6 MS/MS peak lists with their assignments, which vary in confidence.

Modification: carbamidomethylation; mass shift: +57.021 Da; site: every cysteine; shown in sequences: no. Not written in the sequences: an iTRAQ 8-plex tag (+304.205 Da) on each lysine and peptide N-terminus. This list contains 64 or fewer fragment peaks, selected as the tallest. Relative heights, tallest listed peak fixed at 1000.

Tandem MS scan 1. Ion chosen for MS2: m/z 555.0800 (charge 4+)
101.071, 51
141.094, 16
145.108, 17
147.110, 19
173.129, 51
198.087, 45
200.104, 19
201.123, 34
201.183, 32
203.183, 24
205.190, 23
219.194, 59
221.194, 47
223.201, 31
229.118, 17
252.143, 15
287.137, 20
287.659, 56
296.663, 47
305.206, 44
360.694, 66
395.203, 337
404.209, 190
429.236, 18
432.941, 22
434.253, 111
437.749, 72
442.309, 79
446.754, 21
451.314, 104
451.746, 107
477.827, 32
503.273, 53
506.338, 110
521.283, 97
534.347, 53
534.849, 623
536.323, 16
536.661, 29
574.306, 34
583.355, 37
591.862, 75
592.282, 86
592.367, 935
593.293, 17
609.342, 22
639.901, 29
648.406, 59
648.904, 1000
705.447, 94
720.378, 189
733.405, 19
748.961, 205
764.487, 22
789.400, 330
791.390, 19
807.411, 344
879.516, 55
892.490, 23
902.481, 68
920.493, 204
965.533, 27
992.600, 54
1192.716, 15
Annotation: 101.07 immonium Q; 173.13 internal SI-CO; 201.12 internal SI; 229.12 internal ID; 432.94 y7^3+; 434.25 b1; 442.31 y2^2+; 451.31 y1; 477.83 y3^2+; 503.27 b2-H2O; 506.34 y4^2+; 521.28 b2; 534.85 y5^2+; 574.31 b3-H2O; 583.36 y6-H2O^2+; 592.37 y6^2+; 639.90 y7-H2O^2+; 648.90 y7^2+; 705.45 y8^2+; 720.38 b4; 748.96 y9^2+; 789.40 b5-H2O; 807.41 b5; 902.48 b6-H2O; 920.49 b6
Interpretation: ESAQSIIDGGAKK via the M+1 peak
How sure: firm
Next best: nothing close
Bonds covered: 11 of 12 | Protein: Glyceraldehyde-3-phosphate dehydrogenase (GapC1, Q9M7R4) | Measured neutral mass: 2216.291 Da (M+1 peak) | Order not fixed by the main ion series: A3-Q4

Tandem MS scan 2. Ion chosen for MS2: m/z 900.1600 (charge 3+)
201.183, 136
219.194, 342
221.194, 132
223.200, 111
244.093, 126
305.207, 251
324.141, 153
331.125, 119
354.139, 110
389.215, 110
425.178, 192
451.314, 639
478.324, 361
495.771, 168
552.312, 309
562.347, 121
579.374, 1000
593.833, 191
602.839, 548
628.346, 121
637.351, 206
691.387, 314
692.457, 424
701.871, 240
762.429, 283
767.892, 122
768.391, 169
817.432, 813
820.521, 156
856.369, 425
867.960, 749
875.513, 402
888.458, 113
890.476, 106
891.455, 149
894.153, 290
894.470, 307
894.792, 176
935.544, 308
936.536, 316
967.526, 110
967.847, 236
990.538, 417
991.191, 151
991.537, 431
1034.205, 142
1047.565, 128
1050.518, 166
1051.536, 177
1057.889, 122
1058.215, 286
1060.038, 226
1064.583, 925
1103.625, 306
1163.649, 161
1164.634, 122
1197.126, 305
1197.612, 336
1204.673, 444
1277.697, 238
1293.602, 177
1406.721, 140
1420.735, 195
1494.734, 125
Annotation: 331.13 internal SEN; 451.31 y1; 562.35 y2-NH3; 579.37 y2; 691.39 b4; 692.46 y3; 762.43 b5; 820.52 y4; 875.51 b6; 894.15 parent-NH3^3+; 935.54 y5; 990.54 b7; 991.54 b7 isotope; 1047.57 y6-NH3; 1064.58 y6; 1103.63 b8; 1163.65 y7; 1204.67 b9; 1277.70 y8; 1406.72 y9; 1420.74 b11
Interpretation: DGTIALDLTSENVQ[+0.9840]DQIQK via the M+1 peak
How sure: fair
Next best: DGTIALDLTSENVQDQ[+0.9840]IQK via the M+1 peak (speculative)
Protein: NAD(P)-binding domain-containing protein (PTTT1_LOCUS37925, A0A8J9X9U8) | Measured neutral mass: 2697.458 Da (M+1 peak)

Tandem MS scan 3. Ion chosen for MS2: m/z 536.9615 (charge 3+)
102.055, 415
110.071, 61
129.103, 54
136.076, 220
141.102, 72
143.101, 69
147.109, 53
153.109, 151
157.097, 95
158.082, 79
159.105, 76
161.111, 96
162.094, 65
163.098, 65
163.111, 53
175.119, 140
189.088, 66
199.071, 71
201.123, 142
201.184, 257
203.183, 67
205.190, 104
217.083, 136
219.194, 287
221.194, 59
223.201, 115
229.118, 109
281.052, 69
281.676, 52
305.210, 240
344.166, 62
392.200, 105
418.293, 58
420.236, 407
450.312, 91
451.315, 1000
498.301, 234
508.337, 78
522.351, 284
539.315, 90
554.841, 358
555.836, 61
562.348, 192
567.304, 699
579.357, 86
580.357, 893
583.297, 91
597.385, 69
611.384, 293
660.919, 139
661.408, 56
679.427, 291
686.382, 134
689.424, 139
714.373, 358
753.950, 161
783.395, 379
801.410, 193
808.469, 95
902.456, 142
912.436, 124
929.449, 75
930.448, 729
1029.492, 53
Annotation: 102.06 immonium E; 189.09 internal SE-CO; 199.07 internal SE-H2O; 201.12 internal EV-CO; 217.08 internal SE; 229.12 internal EV; 305.21 tag ion; 420.24 b1; 451.32 y1; 539.32 a2; 562.35 y2-H2O; 567.30 b2; 580.36 y2; 679.43 y3; 686.38 a3; 714.37 b3; 783.40 b4-H2O; 801.41 b4; 808.47 y4; 902.46 a5; 912.44 b5-H2O; 930.45 b5
Interpretation: DFFSEVQ[+0.9840]K
How sure: firm
Next best: nothing close
Precursor mass error: -1.8 ppm | Bonds covered: 7 of 7 | Protein: Transketolase (PTTT1_LOCUS46362, A0A8J9SVE5) | Measured neutral mass: 1607.863 Da | Order not fixed by the main ion series: none

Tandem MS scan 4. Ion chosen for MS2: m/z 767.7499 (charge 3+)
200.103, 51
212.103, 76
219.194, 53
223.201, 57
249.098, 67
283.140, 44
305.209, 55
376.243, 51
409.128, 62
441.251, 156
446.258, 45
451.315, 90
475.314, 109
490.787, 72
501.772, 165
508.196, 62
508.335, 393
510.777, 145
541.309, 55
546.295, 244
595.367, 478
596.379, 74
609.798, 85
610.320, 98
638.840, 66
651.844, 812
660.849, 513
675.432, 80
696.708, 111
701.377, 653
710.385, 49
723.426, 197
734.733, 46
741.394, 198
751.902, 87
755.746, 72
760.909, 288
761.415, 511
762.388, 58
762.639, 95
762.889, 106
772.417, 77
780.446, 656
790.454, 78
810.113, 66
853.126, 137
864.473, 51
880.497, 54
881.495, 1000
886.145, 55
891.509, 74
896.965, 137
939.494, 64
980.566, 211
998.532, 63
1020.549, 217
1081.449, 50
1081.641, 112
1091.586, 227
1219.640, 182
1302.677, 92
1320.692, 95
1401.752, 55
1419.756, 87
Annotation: 200.10 internal AQ; 305.21 tag ion; 376.24 b1; 441.25 y6^2+; 451.32 y1; 475.31 b2; 490.79 y7^2+; 508.34 y2; 541.31 y8^2+; 595.37 y3; 675.43 b4; 723.43 y4; 761.42 parent-H2O^3+; 780.45 y5; 790.45 b5; 864.47 y6-NH3; 881.50 y6; 891.51 b6; 980.57 y7; 1020.55 b7; 1091.59 b8; 1219.64 b9; 1302.68 b10-H2O; 1320.69 b10; 1401.75 b11-H2O; 1419.76 b11
Interpretation: AVSIDTEAQTVTGQSGK via the M+1 peak
How sure: firm
Next best: nothing close
Bonds covered: 15 of 16 | Protein: Pyridine nucleotide-disulfide oxidoreductase domain-containing protein 1 (PTTT1_LOCUS9729, A0A8J9TG59) | Measured neutral mass: 2300.228 Da (M+1 peak) | Order not fixed by the main ion series: S3-I4

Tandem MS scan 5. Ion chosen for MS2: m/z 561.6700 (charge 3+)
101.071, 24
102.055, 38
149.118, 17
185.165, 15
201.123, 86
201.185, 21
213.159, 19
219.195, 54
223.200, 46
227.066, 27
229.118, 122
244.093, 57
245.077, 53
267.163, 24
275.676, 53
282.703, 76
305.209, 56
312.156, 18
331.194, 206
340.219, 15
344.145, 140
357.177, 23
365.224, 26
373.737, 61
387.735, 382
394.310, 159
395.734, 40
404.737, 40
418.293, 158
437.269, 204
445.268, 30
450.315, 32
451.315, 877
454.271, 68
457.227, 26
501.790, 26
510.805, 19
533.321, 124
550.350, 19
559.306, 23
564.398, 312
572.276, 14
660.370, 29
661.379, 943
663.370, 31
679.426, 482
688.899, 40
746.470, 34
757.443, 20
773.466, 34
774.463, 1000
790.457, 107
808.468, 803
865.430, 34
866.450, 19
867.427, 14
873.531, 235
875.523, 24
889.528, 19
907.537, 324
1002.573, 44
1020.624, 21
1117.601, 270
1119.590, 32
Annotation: 101.07 immonium Q; 102.06 immonium E; 185.17 internal IV-CO; 201.12 internal VE-CO; 213.16 internal IV; 227.07 internal ED-H2O; 229.12 internal VE; 244.09 internal DQ; 245.08 internal ED; 282.70 y2^2+; 305.21 tag ion; 340.22 y3^2+; 344.15 internal VED; 357.18 internal DQI; 395.73 y4-H2O^2+; 404.74 y4^2+; 418.29 b1; 445.27 y5-H2O^2+; 451.32 y1; 454.27 y5^2+; 457.23 internal IVED; 533.32 b2; 564.40 y2; 661.38 b3; 679.43 y3; 746.47 a4; 757.44 b4-NH3; 774.46 b4; 790.46 y4-H2O; 808.47 y4; 873.53 b5; 889.53 y5-H2O; 907.54 y5; 1002.57 b6; 1020.62 y6; 1117.60 b7
Interpretation: IDQIVEDLK via the M+2 peak
How sure: firm
Next best: nothing close
Bonds covered: 8 of 8 | Protein: Large ribosomal subunit protein bL12c (rpl12, A0T0C0) | Measured neutral mass: 1681.988 Da (M+2 peak) | Order not fixed by the main ion series: none

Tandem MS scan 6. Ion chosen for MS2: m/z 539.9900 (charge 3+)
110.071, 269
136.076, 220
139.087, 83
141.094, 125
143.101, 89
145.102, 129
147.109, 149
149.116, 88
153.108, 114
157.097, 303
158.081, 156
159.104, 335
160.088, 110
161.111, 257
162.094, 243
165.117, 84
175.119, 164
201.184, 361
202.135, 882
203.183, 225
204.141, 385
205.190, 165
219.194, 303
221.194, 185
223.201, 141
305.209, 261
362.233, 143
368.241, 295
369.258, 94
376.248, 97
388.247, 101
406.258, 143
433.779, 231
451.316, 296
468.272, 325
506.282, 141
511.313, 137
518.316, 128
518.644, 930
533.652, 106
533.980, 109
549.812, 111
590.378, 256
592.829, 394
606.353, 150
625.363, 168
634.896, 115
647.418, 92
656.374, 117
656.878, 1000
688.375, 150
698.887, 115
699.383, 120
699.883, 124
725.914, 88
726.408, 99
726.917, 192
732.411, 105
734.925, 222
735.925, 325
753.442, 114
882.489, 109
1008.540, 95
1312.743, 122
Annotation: 136.08 immonium Y; 305.21 tag ion; 368.24 y4^2+; 406.26 b1; 451.32 y1; 533.65 parent-H2O^3+; 533.98 parent-NH3^3+; 549.81 y7^2+; 590.38 b3; 606.35 y8^2+; 753.44 b4; 882.49 b5
Interpretation: TLAYEAGRK via the M+1 peak
How sure: good
Next best: nothing close
Bonds covered: 6 of 8 | Protein: Enoyl-[acyl-carrier-protein] reductase (NADH) (PTTT1_LOCUS28402, A0A8J9S8F9) | Measured neutral mass: 1616.948 Da (M+1 peak) | Order not fixed by the main ion series: A6-R8

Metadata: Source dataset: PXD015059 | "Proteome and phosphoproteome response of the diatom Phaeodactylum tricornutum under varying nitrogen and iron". Sample source (organism): Phaeodactylum tricornutum. Digestion enzyme: trypsin. Analysis was carried out on LTQ Orbitrap Velos.